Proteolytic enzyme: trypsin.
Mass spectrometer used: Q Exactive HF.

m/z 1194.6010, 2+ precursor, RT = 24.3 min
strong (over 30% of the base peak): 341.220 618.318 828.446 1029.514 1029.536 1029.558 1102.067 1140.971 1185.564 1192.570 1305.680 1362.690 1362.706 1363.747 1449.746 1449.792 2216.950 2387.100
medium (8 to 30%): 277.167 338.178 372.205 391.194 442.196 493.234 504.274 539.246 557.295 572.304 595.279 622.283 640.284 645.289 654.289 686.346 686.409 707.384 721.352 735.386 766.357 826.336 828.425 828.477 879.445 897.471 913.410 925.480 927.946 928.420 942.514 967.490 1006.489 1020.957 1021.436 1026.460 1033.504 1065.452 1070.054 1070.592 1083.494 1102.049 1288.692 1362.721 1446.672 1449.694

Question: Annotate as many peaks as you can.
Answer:
391.194 → y3+ +TDR
504.274 → y4+ +L
618.318 → y5+ +N
828.446 → y7+ +PI
942.514 → y8+ +N
1029.536 → y9+ +S
1305.680 → y11+ +LY
1362.706 → y12+ +G
1449.746 → y13+ +S
493.234 → b4+
1026.460 → b9+
1083.494 → b10+ +G
1446.672 → b13+ +LYS
925.480 → y8-NH3+
622.283 → b5-H2O+
1185.564 → p-H2O++
341.220 → INL internal
539.246 → LYDF internal

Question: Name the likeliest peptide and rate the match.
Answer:
- TLYDFIDASGLYSNPINLTDR: confident, 99%

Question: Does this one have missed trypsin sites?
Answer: No missed sites.

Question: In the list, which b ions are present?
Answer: b4, b9, b10 and b13.

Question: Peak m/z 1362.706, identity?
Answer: Assignment for m/z 1362.706: y12+, i.e. the last 12 residues (GLYSNPINLTDR), charge 1+.

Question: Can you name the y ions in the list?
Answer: y3, y4, y5, y7, y8, y9, y11, y12 and y13.